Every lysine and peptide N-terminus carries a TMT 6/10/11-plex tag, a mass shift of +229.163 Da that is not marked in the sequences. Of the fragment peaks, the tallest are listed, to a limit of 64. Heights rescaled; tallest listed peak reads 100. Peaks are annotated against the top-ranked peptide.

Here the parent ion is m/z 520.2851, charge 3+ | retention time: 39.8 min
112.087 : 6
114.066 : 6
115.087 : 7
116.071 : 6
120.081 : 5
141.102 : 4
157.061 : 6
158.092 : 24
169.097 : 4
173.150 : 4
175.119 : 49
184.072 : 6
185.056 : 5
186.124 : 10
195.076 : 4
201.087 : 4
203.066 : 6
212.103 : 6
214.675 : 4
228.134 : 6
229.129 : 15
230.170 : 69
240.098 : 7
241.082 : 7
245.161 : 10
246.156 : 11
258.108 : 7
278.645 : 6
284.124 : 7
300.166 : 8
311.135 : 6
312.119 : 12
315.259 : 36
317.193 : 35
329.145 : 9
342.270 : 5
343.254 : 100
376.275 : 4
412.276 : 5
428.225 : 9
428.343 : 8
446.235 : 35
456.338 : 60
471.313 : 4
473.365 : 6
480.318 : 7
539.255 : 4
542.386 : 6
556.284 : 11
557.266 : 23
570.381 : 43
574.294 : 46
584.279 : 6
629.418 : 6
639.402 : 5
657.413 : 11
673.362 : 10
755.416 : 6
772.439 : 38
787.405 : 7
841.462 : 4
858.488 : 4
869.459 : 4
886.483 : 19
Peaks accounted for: 343.254 b1, 230.170 cleaved tag, 456.338 b2, 175.119 y1, 574.294 y5, 570.381 b3, 772.439 b5, 315.259 a1, 317.193 y3, 446.235 y4, 158.092 y1-NH3, 557.266 y5-NH3, 886.483 b6, 229.129 y2-NH3, 556.284 y5-H2O, 657.413 b4, 246.156 y2, 673.362 y6, 329.145 int DNV, 428.225 y4-H2O, 428.343 a2, 300.166 y3-NH3, 240.098 int QE-H2O, 258.108 int QE, 787.405 y7, 228.134 int IN, 203.066 int SD, 755.416 b5-NH3, 278.645 y5-H2O^2+, 629.418 a4, 112.087 immonium R-NH3, 542.386 a3, 639.402 b4-H2O, 185.056 int SD-H2O, 858.488 a6, 869.459 b6-NH3, 201.087 int EA
Interpretation: IINSDNVQEAAR
Certainty: firm
PTMs: only the fixed ones
Calculated mass: 1557.8314 Da
Error: +1.3 ppm

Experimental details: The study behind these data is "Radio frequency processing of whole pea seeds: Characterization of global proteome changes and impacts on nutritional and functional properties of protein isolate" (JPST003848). The sample is from Lathyrus oleraceus subsp. oleraceus. Protein isolate from pea seeds, TMT labelling, fractionation into 8 fractions per plex, LC-MS/MS on Q Exactive. The sample: material: seed protein isolate. The peptides come from proteins digested with trypsin. Note that the data were acquired on Q Exactive with HCD fragmentation.